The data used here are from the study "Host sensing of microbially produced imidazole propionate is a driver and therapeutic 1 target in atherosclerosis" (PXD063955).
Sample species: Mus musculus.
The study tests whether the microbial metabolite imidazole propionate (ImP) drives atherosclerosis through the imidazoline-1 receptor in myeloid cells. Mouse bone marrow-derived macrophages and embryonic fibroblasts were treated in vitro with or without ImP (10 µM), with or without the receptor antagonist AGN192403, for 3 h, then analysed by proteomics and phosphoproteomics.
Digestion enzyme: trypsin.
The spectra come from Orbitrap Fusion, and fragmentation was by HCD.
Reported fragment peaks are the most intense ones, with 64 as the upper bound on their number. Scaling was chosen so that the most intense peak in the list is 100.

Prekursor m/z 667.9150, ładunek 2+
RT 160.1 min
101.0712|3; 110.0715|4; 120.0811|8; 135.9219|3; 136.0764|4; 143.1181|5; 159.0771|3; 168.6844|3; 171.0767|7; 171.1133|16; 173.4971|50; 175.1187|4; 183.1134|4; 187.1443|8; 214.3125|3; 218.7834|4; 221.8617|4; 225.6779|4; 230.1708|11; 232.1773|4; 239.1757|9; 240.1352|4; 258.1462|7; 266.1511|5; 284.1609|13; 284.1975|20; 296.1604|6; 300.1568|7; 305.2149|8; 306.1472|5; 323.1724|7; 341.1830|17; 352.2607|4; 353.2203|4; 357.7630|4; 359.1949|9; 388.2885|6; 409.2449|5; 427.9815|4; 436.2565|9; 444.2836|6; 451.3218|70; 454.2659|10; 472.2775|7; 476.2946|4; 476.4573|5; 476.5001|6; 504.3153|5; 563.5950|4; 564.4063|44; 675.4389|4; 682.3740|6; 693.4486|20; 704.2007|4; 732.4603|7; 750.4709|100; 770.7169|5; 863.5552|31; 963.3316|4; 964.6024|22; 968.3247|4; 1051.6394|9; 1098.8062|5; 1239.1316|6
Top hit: LGLSTLGELK[TMTpro] (0.99)
Elemental formula: C54[13C]7H108N12[15N]2O18
Monoisotopic mass: 1333.8142 Da
Error: +1.0 ppm
Protein: Tumor protein D54 (Tpd52l2, Q9CYZ2)
Position in protein: 81-90
Measured neutral mass: 1333.815 Da
Order taken from the database: L1-G2
Interpreted peaks: {"a2": 143.1181, "b2": 171.1133, "int. GLS-H2O": 240.1352, "int. GLS": 258.1462, "b3": 284.1975, "int. LGE": 300.1568, "tag ion": 305.2149, "b4-H2O": 353.2203, "int. GLST": 359.1949, "a5": 444.2836, "y1": 451.3218, "b5-H2O": 454.2659, "b5": 472.2775, "y2": 564.4063, "y3-H2O": 675.4389, "y3": 693.4486, "y4-H2O": 732.4603, "y4": 750.4709, "y5": 863.5552, "y6": 964.6024, "y7": 1051.6394}